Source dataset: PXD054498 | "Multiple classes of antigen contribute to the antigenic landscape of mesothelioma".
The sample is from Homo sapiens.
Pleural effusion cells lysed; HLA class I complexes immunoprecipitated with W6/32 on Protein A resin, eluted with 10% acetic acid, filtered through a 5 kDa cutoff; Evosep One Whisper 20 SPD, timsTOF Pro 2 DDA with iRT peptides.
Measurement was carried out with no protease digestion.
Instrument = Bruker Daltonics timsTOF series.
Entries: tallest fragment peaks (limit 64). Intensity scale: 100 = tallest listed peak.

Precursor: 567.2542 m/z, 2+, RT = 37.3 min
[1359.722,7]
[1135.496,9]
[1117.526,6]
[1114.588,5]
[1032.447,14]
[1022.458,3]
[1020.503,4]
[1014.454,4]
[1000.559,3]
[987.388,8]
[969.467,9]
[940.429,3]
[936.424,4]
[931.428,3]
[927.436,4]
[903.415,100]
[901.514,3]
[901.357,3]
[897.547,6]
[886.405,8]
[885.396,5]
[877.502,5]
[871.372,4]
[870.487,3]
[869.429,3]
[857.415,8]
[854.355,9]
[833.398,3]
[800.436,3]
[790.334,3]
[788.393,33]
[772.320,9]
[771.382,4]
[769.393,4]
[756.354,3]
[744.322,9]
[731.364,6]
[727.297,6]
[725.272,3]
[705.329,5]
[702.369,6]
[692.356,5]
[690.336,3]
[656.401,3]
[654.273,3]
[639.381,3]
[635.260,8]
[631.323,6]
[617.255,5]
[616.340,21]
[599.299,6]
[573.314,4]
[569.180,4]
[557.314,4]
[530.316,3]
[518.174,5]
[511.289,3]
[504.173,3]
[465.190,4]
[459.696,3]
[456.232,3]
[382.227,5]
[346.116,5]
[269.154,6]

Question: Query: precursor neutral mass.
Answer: 1132.494 Da, obtained as 2 × (m/z − 1.00728).

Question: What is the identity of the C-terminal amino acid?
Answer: L/I = leucine or isoleucine.

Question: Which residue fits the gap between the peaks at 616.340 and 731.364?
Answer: The residue matching the gap of 115.024 is aspartate (D), residue mass 115.027.

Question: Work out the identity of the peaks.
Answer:
y2+ 269.154
b3+ 346.116
y3+ 382.227
b5+ 518.174
y5+ 616.340
y6+ 731.364
y7+ 788.393
y8-H2O+ 885.396
y8+ 903.415
y9-H2O+ 1014.454
y9+ 1032.447

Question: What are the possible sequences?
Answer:
* TEDGDSFLHL (confidence 99%)

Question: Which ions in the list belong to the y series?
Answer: y2, y3, y5, y6, y7, y8 and y9.

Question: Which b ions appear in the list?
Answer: b3 and b5.

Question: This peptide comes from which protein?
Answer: NF-kappa-B inhibitor alpha (NFKBIA, P25963), residues 71 to 80.